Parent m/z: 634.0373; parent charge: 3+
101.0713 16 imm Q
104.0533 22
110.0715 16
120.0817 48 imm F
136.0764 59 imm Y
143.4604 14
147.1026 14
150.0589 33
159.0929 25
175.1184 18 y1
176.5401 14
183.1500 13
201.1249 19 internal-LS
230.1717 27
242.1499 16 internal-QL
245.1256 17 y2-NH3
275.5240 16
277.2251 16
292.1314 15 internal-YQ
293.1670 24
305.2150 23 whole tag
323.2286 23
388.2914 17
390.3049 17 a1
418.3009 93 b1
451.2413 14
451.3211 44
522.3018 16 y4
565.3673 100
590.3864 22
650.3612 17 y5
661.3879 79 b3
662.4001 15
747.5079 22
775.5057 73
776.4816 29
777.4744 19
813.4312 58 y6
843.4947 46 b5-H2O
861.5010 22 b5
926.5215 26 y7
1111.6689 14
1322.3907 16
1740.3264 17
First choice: (tmtpro)-IQDLSLLYQLFSR
Confidence: very high, 99%
Competing matches: none
Molecular formula: C82[13C]7H143N19[15N]2O24
Monoisotopic mass: 1899.0790 Da
Share of listed intensity explained: 48%
Cleavages seen: 8 of 12
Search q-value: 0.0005
Protein match: Cullin-4B (Cul4b, A2A432)

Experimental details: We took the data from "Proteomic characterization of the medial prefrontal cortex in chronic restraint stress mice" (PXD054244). The sample analysed here came from Mus musculus. Experimental condition: material: medial prefrontal cortex. The digestion used trypsin. Run on Orbitrap Fusion Lumos.